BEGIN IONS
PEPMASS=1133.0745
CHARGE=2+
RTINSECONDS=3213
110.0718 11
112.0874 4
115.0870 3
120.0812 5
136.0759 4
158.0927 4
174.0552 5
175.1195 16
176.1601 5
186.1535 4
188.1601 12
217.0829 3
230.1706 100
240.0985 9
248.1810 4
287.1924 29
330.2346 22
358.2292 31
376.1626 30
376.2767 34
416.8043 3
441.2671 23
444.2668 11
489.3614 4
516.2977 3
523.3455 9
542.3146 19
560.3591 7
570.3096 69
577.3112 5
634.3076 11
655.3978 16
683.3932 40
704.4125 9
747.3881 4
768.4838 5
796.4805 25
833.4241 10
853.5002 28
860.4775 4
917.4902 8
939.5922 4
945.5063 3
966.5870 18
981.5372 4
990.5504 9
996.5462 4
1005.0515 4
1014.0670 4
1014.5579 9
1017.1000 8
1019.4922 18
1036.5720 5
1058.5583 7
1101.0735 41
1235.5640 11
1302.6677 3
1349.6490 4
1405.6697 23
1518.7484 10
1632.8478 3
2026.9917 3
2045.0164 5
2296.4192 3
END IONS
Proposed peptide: (tmt)-GAM(ox)ELLGISEGEQQAIW(diox)R (prob. 90%)
Monoisotopic mass: 2264.1310 Da
Mass error: +1.5 ppm
Explained intensity: 68%
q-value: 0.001
Taxon: Mus musculus
Measured neutral mass: 2264.134 Da
Order taken from the database: M3-E4, S9-E10, G11-E12, A15-W17
Peak assignments:
112.09 → imm. R-NH3
158.09 → y1-NH3
175.12 → y1
230.17 → intact tag
287.19 → b1
330.23 → a2
358.23 → b2
376.16 → y2-NH3
441.27 → b3-CH4SO
570.31 → b4-CH4SO
577.31 → y4
634.31 → b4
683.39 → b5-CH4SO
747.39 → b5
796.48 → b6-CH4SO
833.42 → y6
853.50 → b7-CH4SO
860.48 → b6
917.49 → b7
966.59 → b8-CH4SO
1019.49 → y8
1101.07 → parent-CH4SO 2+
1235.56 → y10
1405.67 → y12
1518.75 → y13

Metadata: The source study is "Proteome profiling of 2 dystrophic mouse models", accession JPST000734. The sample was obtained from Mus musculus. Sample details: strain: C57BL/6 background; material: tibialis anterior muscle; health: mixed: healthy and Duchenne muscular dystrophy models; multiplexed genotypes: wild type, mdx, mdx52 (3 mice each); fraction: IEF fraction 32. Proteolytic enzyme: trypsin. Spectra from Q Exactive, fragmentation method HCD.